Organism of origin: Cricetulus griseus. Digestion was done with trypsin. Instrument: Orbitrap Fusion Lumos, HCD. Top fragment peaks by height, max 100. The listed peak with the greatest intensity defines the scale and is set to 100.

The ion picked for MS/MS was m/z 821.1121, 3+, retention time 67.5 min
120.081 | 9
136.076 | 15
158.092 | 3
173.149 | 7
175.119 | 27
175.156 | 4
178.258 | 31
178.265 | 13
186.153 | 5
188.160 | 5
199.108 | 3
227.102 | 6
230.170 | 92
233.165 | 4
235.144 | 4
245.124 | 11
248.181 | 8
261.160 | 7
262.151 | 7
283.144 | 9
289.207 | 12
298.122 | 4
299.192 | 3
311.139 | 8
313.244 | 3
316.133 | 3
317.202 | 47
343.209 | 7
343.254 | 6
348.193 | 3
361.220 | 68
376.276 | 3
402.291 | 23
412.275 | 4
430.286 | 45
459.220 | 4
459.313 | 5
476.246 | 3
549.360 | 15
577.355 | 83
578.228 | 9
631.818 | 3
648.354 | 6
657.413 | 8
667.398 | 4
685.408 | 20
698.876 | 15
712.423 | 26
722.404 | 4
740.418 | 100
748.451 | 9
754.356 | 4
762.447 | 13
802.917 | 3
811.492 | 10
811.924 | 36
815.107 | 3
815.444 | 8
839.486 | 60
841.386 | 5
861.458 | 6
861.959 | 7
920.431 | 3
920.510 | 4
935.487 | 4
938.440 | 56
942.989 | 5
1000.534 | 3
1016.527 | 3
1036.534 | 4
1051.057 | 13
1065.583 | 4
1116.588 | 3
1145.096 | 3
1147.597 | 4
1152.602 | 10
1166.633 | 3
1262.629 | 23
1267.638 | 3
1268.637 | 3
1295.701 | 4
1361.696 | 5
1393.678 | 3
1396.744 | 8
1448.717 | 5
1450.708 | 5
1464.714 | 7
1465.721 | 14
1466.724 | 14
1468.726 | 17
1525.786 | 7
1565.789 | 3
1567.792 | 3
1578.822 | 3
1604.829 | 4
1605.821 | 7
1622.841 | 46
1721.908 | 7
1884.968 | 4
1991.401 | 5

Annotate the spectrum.
175.119: y1 | 262.151: y2 | 361.220: y3 | 476.246: y4 | 754.356: y6 | 841.386: y7 | 938.440: y8 | 1295.701: y9 | 648.354: y9²⁺ | 1396.744: y10 | 698.876: y10²⁺ | 1525.786: y11 | 1622.841: y12 | 811.924: y12²⁺ | 1721.908: y13 | 861.458: y13²⁺ | 1884.968: y14 | 942.989: y14²⁺ | 1016.527: y15²⁺ | 317.202: b1 | 430.286: b2 | 577.355: b3 | 740.418: b4 | 839.486: b5 | 1065.583: b7 | 1166.633: b8 | 762.447: b9²⁺ | 1051.057: b14²⁺ | 158.092: y1-NH3 | 245.124: y2-NH3 | 343.209: y3-H2O | 459.220: y4-NH3 | 920.431: y8-H2O | 1604.829: y12-H2O | 1605.821: y12-NH3 | 802.917: y12-H2O²⁺ | 412.275: b2-H2O | 722.404: b4-H2O | 289.207: a1 | 402.291: a2 | 549.360: a3 | 712.423: a4 | 811.492: a5 | 815.107: prec-H2O³⁺ | 199.108: internal PE-CO | 227.102: internal PE | 233.165: internal IF-CO | 261.160: internal IF | 283.144: internal FY-CO | 298.122: internal PSM-H2O | 311.139: internal FY | 316.133: internal PSM | 459.313: internal TK(tmt) | 578.228: internal PSMFD | 685.408: internal PETK(tmt) | 120.081: F immonium | 136.076: Y immonium | 230.170: whole tag | 815.444: prec-H2O³⁺ isotope | 861.959: y13²⁺ isotope

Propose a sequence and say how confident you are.
(tmt)-SIFYVPETK(tmt)PSMFDVSR - confident, 99%

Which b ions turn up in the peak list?
b1, b2, b3, b4, b5, b7, b8, b9 and b14.

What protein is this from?
histone acetyltransferase (H671_7g18510, A0A061HXP4), residues 2052 to 2068 (shared; other genes: 1).

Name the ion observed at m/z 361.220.
The peak at m/z 361.220 belongs to y3, i.e. the last 3 residues (VSR), charge 1+.

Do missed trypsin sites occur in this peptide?
Count: 0.